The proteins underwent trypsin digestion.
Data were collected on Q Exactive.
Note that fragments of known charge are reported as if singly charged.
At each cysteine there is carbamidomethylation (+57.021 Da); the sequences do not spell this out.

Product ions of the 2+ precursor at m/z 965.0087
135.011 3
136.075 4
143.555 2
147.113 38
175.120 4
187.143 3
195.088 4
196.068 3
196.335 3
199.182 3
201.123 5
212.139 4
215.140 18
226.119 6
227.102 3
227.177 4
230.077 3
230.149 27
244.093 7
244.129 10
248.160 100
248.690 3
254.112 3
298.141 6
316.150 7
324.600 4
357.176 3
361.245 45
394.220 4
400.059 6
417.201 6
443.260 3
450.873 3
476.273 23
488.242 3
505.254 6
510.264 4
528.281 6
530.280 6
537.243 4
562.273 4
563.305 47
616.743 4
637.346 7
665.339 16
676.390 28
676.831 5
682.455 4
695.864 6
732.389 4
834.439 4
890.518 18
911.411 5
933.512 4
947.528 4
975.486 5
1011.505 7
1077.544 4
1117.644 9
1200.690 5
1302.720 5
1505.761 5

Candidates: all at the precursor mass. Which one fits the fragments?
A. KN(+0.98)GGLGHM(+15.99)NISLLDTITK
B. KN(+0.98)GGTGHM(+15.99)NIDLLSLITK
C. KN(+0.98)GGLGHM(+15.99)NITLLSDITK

Pick C, KN(+0.98)GGLGHM(+15.99)NITLLSDITK. Matches among the b and y ions: 8 for A, 4 for B and 11 for C.

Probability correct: 0.98
Ion assignments:
mz,ion
147.113,y1
248.160,y2
361.245,y3
476.273,y4
563.305,y5
676.390,y6
890.518,y8
1117.644,y10
244.129,b2
528.281,b6
665.339,b7
230.149,y2-H2O
1200.690,y11-CH4SO
834.439,y16-H2O²⁺
226.119,b2-H2O
227.102,b2-NH3
510.264,b6-H2O
1302.720,b13-CH4SO
637.346,a7
187.143,internal IT-CO
195.088,internal GH
199.182,internal LL-CO
201.123,internal LS
215.140,internal IT
227.177,internal LL
230.077,internal N(+0.98)GG
298.141,internal LSD-H2O
316.150,internal LSD
417.201,internal SDIT